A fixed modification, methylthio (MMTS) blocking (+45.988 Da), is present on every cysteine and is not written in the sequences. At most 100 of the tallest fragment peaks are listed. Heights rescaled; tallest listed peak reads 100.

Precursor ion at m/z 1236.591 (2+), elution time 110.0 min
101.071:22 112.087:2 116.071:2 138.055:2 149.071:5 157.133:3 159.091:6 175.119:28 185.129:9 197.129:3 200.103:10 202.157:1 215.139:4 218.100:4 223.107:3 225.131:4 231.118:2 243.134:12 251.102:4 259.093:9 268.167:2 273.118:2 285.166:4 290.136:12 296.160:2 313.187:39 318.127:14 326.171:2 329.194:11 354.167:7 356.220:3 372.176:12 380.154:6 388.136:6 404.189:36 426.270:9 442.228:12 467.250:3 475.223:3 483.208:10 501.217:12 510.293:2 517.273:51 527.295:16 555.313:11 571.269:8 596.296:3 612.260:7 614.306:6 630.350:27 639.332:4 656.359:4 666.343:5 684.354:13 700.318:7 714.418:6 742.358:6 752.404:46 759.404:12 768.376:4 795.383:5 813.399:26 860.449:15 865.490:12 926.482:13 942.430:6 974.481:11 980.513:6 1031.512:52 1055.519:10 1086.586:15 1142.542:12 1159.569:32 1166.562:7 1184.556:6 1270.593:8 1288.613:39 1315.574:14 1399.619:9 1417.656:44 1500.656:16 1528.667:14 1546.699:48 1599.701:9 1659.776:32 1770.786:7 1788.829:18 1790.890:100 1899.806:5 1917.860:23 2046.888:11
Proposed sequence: IAQLEEELEEEQGNTEIINDR (99%)
Molecular formula: C102H166N28O43
Explained intensity: 65%
Bond coverage: 18 of 20
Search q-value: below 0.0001
From protein: Myosin-9 (MYH9, P14105)
Residues: 1731-1751
Organism: Gallus gallus
Stretches of unproven order: I1-A2, N19-D20
What each peak is:
immonium Q	101.071
immonium R-17	112.087
a2	157.133
y1	175.119
b2	185.129
int AQ	200.103
int LE-28	215.139
int LE	243.134
int EE	259.093
y2-17	273.118
b3-17	296.160
b3	313.187
int LEE-18	354.167
int EII	356.220
int LEE	372.176
int EEE	388.136
y3	404.189
b4	426.270
int AQLE	442.228
int LEEE	501.217
y4	517.273
b5	555.313
y5	630.350
a6	656.359
b6-18	666.343
b6	684.354
y12-18(2+)	700.318
y6	759.404
b7-18	795.383
b7	813.399
y7	860.449
b8	926.482
y8	974.481
y9	1031.512
b9	1055.519
y10-17	1142.542
y10	1159.569
b10-18	1166.562
b10	1184.556
y11-18	1270.593
y11	1288.613
y12	1417.656
y13	1546.699
y14	1659.776
y15	1788.829
y16	1917.860
y17	2046.888

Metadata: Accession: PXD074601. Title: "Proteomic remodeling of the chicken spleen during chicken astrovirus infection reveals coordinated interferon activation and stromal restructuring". Species sampled: Gallus gallus. Sample details: strain: specific-pathogen-free White Leghorn; material: spleen; time: 4 days post-infection. Proteolytic enzyme: trypsin. Instrument = Q Exactive.